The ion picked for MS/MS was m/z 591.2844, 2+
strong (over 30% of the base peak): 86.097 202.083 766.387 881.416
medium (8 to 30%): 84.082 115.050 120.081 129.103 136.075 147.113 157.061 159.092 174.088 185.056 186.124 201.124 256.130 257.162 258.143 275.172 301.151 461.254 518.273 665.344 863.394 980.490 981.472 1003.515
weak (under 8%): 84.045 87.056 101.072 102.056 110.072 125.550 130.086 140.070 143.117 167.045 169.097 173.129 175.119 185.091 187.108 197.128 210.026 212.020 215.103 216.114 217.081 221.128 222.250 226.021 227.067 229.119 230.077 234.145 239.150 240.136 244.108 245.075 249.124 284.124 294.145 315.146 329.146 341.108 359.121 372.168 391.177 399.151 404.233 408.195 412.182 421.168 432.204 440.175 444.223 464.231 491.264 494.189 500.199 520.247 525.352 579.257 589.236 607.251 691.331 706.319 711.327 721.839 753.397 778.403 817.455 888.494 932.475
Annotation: y1 +K at 147.113, y2 +Q at 275.172, y3 +W at 461.254, y4 +G at 518.273, y5 +F at 665.344, y6 +T at 766.387, y7 +D at 881.416, y8 +V at 980.490, b2 +SN at 202.083, b3 +V at 301.151, y1-H2O at 129.103, y1-NH3 at 130.086, y2-H2O at 257.162, y2-NH3 at 258.143, y3-NH3 at 444.223, y7-H2O at 863.394, y7-H2O++ at 432.204, b2-NH3 at 185.056, b3-NH3 at 284.124, b4-NH3 at 399.151, b5-NH3 at 500.199, a2 at 174.088, internal-VD-CO at 187.108, internal-VD at 215.103, internal-GW-CO at 216.114, internal-DT at 217.081, internal-TF-CO at 221.128, internal-GW at 244.108, internal-TF at 249.124, internal-WQ at 315.146, internal-NVD at 329.146, internal-GWQ at 372.168, internal-FGW at 391.177, imm(Q-NH3) at 84.045, imm(K-NH3) at 84.082, imm(N) at 87.056, imm(Q) at 101.072, imm(F) at 120.081, imm(W) at 159.092
Call: SNVDTFGWQK (99%)
Elemental formula: C53H76N14O17
Mass error: +2.5 ppm
Matched intensity: 64%
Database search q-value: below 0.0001
Protein: Sulfite reductase [NADPH] subunit beta (BJF96_g9088, A0A2J8D6Q7)

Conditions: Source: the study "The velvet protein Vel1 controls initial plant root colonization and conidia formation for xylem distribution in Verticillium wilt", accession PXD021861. Sample from Verticillium dahliae JR2. Sample conditions: strain: JR2; material: mycelium; medium: potato dextrose medium; time: 72 h growth; extract: GFP-Trap affinity pull-down. The peptides result from digestion with trypsin. Acquired on Q Exactive HF. The peak lists were processed by MaxQuant, which moves fragments of known charge to their 1+ m/z.